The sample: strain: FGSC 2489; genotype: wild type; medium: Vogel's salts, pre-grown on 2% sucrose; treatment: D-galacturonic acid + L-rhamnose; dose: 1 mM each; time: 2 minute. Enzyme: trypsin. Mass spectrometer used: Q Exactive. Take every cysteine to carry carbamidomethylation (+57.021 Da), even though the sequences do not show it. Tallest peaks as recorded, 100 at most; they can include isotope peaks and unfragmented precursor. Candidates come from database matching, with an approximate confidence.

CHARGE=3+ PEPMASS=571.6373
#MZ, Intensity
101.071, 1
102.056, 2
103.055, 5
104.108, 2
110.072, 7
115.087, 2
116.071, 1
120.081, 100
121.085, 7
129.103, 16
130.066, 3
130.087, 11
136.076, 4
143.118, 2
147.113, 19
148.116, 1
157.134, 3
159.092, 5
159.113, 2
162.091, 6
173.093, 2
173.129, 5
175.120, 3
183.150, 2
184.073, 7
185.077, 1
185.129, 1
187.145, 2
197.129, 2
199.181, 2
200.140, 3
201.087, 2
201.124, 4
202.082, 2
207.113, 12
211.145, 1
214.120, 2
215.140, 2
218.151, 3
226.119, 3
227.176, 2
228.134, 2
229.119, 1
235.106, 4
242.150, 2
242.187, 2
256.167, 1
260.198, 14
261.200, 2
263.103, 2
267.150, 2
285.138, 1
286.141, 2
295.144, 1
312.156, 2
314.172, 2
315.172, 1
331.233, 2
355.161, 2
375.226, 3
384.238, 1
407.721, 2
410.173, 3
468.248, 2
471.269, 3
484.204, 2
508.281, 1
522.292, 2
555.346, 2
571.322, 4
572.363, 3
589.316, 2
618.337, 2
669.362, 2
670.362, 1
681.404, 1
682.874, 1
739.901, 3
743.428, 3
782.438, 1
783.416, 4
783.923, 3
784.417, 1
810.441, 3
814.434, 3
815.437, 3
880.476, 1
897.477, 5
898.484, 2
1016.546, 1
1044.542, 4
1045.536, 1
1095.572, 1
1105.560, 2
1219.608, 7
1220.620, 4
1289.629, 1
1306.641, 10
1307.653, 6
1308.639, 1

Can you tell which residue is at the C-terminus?
Lysine, written K.

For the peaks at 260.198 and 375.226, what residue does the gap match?
Measured gap 115.028 versus residue mass 115.027: a match to aspartate (D).

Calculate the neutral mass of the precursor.
Evaluating 3 × (m/z − 1.00728) gives 1711.890 Da.

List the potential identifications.
FSNLRPLSEFFDIK
Conf.: high, 99%

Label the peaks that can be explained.
147.113: y1; 260.198: y2; 375.226: y3; 522.292: y4; 669.362: y5; 1095.572: y9; 682.874: y11 2+; 739.901: y12 2+; 783.416: y13 2+; 235.106: b2; 618.337: b5; 1044.542: b9; 129.103: y1-H2O; 130.087: y1-NH3; 242.187: y2-H2O; 897.477: b8-H2O; 207.113: a2; 1016.546: a9; 173.129: int LS-CO; 183.150: int PL-CO; 184.073: int SN-H2O; 200.140: int NL-CO; 201.124: int LS; 202.082: int SN; 211.145: int PL; 228.134: int NL; 229.119: int DI; 263.103: int FD; 267.150: int FF-CO; 295.144: int FF; 384.238: int NLR; 410.173: int FFD; 471.269: int SNLR; 102.056: immonium E; 120.081: immonium F; 121.085: immonium F isotope; 148.116: y1 isotope; 185.077: int SN-H2O isotope; 261.200: y2 isotope; 670.362: y5 isotope; 783.923: y13 2+ isotope; 898.484: b8-H2O isotope; 1045.536: b9 isotope

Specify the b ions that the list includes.
b2, b5 and b9.

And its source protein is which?
PRA1 family protein (NCU11237, A7UW49), residues 33 to 46.